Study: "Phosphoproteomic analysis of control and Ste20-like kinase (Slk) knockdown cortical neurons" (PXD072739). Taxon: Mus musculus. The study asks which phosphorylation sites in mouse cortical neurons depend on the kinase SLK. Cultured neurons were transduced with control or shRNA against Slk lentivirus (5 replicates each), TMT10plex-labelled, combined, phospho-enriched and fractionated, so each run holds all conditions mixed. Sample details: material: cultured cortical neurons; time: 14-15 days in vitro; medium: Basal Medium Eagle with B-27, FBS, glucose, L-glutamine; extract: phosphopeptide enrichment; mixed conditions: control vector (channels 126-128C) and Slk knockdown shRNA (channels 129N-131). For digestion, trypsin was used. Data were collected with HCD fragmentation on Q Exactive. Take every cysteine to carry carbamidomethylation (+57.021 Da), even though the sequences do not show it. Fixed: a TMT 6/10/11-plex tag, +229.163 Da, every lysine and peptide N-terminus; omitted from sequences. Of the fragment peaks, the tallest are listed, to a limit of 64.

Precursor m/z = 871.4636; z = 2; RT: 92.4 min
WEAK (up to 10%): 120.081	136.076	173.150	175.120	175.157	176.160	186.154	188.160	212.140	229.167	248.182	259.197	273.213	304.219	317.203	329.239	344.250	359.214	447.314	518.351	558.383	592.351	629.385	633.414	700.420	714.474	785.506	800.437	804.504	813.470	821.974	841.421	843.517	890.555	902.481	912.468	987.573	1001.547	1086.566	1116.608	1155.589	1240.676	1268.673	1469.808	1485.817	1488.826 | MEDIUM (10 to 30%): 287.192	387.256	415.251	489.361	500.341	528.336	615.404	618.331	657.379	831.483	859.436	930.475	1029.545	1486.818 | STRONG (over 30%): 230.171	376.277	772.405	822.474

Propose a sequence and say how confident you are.
GQLEDSAVGS[+79.9663]LK, confident

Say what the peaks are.
376.277 is y1 | 489.361 is y2 | 287.192 is b1 | 415.251 is b2 | 528.336 is b3 | 657.379 is b4 | 772.405 is b5 | 859.436 is b6 | 930.475 is b7 | 1029.545 is b8 | 1086.566 is b9 | 558.383 is y3-H3PO4 | 615.404 is y4-H3PO4 | 714.474 is y5-H3PO4 | 785.506 is y6-H3PO4 | 987.573 is y8-H3PO4 | 1116.608 is y9-H3PO4 | 841.421 is b6-H2O | 912.468 is b7-H2O | 1155.589 is b10-H3PO4 | 1268.673 is b11-H3PO4 | 259.197 is a1 | 387.256 is a2 | 500.341 is a3 | 629.385 is a4 | 902.481 is a7 | 1001.547 is a8 | 822.474 is p-H3PO4++ | 230.171 is whole tag

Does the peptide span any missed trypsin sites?
Missed cleavages: none.

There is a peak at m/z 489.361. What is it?
The ion observed at m/z 489.361 is y2. It represents the last 2 residues (LK), charge 1+.

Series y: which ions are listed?
y1 and y2.